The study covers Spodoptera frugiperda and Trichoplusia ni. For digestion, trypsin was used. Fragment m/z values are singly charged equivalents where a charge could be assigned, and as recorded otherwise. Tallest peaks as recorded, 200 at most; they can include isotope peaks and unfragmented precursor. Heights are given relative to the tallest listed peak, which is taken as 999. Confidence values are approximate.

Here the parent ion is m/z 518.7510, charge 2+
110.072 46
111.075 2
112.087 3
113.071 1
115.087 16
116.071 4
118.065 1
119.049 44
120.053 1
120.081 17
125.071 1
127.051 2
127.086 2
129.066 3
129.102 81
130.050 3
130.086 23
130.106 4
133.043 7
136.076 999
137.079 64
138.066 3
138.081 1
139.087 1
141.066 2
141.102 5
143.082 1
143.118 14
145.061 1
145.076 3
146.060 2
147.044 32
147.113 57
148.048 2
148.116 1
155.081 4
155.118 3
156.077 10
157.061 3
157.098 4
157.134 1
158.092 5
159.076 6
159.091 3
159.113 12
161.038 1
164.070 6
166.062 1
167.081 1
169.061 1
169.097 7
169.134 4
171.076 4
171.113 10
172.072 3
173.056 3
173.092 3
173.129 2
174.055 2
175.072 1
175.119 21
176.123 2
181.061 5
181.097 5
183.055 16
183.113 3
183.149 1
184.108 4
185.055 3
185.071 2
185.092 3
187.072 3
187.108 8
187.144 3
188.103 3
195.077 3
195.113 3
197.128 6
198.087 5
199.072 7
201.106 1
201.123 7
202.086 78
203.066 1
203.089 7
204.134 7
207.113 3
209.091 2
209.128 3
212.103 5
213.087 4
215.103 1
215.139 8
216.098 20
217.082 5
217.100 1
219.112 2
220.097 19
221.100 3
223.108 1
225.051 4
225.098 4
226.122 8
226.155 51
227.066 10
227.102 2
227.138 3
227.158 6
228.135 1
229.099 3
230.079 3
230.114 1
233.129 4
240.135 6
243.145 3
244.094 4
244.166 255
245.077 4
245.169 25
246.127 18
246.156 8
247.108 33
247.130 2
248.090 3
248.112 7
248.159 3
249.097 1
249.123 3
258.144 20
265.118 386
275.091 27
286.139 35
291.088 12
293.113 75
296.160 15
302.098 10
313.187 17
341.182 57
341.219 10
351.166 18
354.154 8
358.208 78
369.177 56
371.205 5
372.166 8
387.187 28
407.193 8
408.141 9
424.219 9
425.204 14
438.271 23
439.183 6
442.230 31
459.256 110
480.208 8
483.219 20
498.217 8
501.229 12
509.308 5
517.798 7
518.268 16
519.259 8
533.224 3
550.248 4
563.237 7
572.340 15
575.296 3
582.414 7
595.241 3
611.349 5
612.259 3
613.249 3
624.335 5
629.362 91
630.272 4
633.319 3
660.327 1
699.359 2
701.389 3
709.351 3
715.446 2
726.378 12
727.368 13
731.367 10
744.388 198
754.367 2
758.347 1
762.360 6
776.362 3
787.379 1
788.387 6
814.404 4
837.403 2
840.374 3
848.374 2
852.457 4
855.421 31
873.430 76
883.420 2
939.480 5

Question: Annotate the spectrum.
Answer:
129.102  y1-H2O
130.086  y1-NH3
130.106  y1-H2O 13C
136.076  immonium Y
137.079  immonium Y 13C
138.081  immonium Y 13C2
143.118  internal GI-CO
145.061  internal DG-CO
147.113  y1
148.116  y1 13C
171.113  internal GI
173.056  internal DG
184.108  internal NP-CO
187.144  internal IT-CO
188.103  internal TN-CO
197.128  internal IT-H2O
198.087  internal TN-H2O
212.103  internal NP
215.139  internal IT
216.098  internal TN
217.082  internal ED-CO
217.100  internal TN 13C
226.155  y2-H2O
227.066  internal ED-H2O
227.138  y2-NH3
244.166  y2
245.077  internal ED
245.169  y2 13C
265.118  a2
286.139  internal DGI
293.113  b2
302.098  internal EDG
341.182  y3-NH3
358.208  y3
387.187  internal DGIT
408.141  b3
442.230  y4-NH3
459.256  y4
572.340  y5
611.349  y6-H2O
629.362  y6
726.378  y7-H2O
727.368  y7-NH3
744.388  y7
855.421  y8-H2O
873.430  y8

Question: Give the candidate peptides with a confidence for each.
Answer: YEDGITNPK - 99%

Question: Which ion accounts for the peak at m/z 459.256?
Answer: The peak at m/z 459.256 is the ion y4, which here means the last 4 residues (TNPK), charge 1+.

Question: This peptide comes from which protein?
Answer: Intermembrane lipid transfer protein Vps13 (LOC118268319, A0A9R0EA62, Spodoptera frugiperda), residues 160 to 168.

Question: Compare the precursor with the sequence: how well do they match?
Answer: The error is +0.2 ppm, given a calculated m/z of 518.7509.

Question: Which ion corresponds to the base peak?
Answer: m/z 136.076 is immonium Y: the immonium ion of tyrosine.